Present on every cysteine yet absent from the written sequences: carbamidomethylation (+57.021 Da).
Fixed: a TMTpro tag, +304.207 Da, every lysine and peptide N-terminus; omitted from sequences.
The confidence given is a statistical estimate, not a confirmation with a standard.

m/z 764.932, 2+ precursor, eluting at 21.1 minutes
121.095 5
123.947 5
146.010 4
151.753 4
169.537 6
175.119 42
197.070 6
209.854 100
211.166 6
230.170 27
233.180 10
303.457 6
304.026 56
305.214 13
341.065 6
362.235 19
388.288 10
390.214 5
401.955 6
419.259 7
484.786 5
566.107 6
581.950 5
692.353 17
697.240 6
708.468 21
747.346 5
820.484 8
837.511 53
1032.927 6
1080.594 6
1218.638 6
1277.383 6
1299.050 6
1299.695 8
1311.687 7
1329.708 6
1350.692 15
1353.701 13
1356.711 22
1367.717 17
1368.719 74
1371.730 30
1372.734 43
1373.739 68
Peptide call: GSQDETKR (98%)
Molecular formula: C51[13C]14H111N15[15N]4O22 | Calculated monoisotopic mass: 1527.8502 Da | Intensity explained: 23% | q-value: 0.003 | Source protein: Long-chain fatty acid transport protein 5 (Slc27a5, Q9ES38) | Residues: 510-517 | Organism: Rattus norvegicus
Annotation:
mz,ion
175.119,y1
305.214,cleaved tag
362.235,b1
419.259,y4^2
692.353,b4
708.468,y3
820.484,y4-17
837.511,y4
1080.594,y6

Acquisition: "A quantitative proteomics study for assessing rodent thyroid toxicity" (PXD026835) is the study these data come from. Origin (species): Rattus norvegicus. Conditions of this sample: strain: Wistar (RjHan:WI), male; material: liver; fraction: 2. Cleavage enzyme: trypsin. The spectra come from Q Exactive HF, and fragmentation was by HCD.